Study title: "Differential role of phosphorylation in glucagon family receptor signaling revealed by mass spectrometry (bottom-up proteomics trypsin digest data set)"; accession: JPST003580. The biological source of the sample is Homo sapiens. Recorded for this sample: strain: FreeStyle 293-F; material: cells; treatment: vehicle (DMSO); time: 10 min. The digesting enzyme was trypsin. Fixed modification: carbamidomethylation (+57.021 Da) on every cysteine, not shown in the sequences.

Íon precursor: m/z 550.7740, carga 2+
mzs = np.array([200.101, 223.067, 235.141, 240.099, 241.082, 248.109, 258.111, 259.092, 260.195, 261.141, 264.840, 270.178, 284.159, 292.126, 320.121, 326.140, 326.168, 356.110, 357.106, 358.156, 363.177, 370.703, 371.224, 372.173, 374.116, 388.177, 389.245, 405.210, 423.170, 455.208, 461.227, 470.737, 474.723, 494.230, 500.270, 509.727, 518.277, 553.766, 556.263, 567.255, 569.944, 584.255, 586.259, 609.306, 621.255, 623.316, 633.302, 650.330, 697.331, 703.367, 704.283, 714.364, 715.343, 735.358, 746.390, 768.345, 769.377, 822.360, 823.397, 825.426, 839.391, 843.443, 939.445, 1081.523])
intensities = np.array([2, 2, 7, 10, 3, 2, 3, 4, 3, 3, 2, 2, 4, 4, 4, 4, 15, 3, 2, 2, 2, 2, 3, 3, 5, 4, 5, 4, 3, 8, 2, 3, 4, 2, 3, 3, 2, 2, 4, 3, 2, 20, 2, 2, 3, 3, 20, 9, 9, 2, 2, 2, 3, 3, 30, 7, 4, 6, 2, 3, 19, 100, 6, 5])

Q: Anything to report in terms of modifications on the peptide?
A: No reportable modification.

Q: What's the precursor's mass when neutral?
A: With 1.00728 as the proton mass, (m/z − 1.00728) × 2 = 1099.533 Da.

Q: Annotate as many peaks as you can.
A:
- 240.099: b2-H2O
- 241.082: b2-NH3
- 258.111: b2
- 259.092: internal EE
- 260.195: y2
- 326.168: internal PLD
- 356.110: internal DEE-H2O
- 371.224: y3-H2O
- 372.173: internal EEL
- 374.116: internal DEE
- 389.245: y3
- 500.270: y4-H2O
- 518.277: y4
- 584.255: internal PLDEE
- 633.302: y5
- 746.390: y6
- 825.426: y7-H2O
- 843.443: y7

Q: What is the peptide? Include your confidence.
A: EQPLDEELK
Probability correct: 0.99

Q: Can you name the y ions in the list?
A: y2, y3, y4, y5, y6 and y7.

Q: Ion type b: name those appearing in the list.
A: b2.

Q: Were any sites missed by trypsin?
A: Missed sites: 0.

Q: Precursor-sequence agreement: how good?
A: Using the theoretical m/z of 550.7771, one obtains an error of -5.7 ppm.